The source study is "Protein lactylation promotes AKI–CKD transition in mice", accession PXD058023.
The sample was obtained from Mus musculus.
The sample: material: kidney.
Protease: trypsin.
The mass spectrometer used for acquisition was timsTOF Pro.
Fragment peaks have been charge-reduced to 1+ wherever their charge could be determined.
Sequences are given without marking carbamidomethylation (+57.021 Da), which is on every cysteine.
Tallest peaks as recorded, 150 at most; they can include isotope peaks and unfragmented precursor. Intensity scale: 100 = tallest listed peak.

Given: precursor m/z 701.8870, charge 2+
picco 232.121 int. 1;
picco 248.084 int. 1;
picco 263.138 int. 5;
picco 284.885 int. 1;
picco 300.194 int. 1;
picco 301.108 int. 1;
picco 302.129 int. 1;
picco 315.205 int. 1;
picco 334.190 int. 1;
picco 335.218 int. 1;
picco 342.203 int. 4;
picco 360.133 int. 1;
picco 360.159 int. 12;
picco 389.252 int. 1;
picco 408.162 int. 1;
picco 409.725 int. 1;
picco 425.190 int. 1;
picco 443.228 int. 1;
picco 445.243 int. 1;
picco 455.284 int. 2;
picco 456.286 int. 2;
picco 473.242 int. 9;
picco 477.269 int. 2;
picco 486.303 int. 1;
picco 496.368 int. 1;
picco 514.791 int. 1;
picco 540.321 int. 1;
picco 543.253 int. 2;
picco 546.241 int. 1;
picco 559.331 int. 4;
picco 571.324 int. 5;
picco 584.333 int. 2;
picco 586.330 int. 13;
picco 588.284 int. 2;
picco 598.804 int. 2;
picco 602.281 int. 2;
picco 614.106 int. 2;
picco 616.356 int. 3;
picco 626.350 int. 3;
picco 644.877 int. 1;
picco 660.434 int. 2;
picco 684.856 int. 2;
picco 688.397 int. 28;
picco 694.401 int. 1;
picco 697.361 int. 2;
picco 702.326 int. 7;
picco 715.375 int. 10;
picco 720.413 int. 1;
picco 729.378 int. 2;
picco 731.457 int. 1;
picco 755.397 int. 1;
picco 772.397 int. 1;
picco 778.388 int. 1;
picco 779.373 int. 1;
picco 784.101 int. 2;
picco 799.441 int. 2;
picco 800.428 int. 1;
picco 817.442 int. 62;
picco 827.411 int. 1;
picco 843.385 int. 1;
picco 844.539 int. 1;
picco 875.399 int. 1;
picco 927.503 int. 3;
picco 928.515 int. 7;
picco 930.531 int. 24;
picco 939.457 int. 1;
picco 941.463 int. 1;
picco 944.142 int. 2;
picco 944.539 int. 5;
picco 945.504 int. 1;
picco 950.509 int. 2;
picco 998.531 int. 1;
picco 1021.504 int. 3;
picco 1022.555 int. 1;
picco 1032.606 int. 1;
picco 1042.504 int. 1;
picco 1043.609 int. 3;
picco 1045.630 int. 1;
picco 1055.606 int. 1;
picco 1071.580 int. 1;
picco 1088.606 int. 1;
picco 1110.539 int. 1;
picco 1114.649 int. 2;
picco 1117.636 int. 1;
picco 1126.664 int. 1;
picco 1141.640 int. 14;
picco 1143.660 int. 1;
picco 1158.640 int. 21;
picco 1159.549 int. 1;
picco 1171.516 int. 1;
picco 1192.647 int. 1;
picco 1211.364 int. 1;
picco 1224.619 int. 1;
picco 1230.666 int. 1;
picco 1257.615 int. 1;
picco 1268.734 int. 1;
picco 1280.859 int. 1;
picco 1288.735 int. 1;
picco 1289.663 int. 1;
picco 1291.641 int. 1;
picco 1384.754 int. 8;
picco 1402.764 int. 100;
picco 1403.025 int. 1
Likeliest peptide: LMDLLEEGLK[hydroxyisobutyryl]R [strong]
Modifications: hydroxyisobutyrylation on K10; Formula: C61H107N15O20S; Calculated monoisotopic mass: 1401.7538 Da; Backbone bonds with an ion: 7 of 10; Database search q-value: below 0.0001; Observed mass: 1401.759 Da; Residues the ladder does not order: E7-L9, K10-R11
Peak annotations: int(DLL) (342.203), b3 (360.159), y2 (389.252), b4 (473.242), b5 (586.330), y5 (688.397), b6-H2O (697.361), b6 (715.375), y6-H2O (799.441), y6-NH3 (800.428), y6 (817.442), y7 (930.531), y8 (1043.609), y9 (1158.640), y10 (1289.663), precursor (1402.764)